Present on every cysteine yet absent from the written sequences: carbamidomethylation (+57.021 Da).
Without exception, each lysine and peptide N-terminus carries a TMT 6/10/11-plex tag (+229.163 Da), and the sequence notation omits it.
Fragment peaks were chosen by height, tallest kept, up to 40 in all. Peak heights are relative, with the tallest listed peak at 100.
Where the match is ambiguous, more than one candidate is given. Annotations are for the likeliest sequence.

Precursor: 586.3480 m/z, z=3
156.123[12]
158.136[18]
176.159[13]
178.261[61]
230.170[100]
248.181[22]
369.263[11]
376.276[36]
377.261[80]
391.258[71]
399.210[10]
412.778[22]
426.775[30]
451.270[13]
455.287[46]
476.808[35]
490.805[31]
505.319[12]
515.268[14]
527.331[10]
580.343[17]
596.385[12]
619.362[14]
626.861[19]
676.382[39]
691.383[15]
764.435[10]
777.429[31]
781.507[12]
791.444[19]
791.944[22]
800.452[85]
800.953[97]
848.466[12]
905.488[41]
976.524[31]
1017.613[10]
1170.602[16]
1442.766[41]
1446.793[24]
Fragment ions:
- 230.170: tag ion
- 376.276: y1
- 391.258: b3(2+)
- 426.775: b4(2+)
- 455.287: b5(2+)
- 490.805: b6(2+)
- 505.319: y2
- 580.343: p-18(3+)
- 619.362: y3
- 626.861: b9(2+)
- 676.382: y4
- 691.383: b10(2+)
- 777.429: y5
- 781.507: b3
- 848.466: y6
- 905.488: y7
- 976.524: y8
- 1170.602: y10
Match: KGHAGATGNEK - confident
Mods: only the fixed ones | Elemental formula: C67[13C]12H132N19[15N]3O22 | Mass error: +1.2 ppm | Explained intensity: 47% | Bond coverage: 9 of 10 | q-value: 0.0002 | Measured neutral mass: 1756.022 Da

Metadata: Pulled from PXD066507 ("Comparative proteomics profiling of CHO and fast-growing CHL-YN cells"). The material is from Cricetulus griseus. Sample conditions: tmt channels: CHO-K1-IgG cells, CHL-YN-IgG cells, lung tissue (triplicates); fraction: 12. Digest: trypsin. Mass spectrometer Orbitrap Fusion Lumos, fragmentation HCD.